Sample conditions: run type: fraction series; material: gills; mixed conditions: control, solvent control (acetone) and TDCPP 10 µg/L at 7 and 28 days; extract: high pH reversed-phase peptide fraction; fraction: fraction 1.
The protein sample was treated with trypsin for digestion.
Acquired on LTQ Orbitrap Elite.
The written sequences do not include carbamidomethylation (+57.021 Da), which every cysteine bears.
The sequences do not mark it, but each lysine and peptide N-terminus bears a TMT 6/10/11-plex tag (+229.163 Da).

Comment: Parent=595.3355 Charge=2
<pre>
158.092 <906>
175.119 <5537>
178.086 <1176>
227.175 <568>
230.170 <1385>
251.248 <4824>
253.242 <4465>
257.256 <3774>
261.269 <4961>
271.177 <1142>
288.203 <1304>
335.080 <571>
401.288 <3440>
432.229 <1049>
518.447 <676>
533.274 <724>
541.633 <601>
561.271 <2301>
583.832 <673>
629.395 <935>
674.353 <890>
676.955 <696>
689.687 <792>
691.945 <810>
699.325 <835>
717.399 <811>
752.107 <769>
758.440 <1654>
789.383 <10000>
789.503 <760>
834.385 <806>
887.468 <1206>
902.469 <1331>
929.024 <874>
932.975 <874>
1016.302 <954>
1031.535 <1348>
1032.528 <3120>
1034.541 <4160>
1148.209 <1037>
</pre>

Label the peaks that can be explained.
175.119 [y1], 288.203 [y2], 401.288 [y3], 629.395 [y5], 758.440 [y6], 432.229 [b2], 561.271 [b3], 674.353 [b4], 789.383 [b5], 902.469 [b6], 158.092 [y1-NH3], 271.177 [y2-NH3], 533.274 [a3], 227.175 [internal-LL], 230.170 [cleaved tag]

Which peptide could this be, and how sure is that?
SDELDLLR 0.99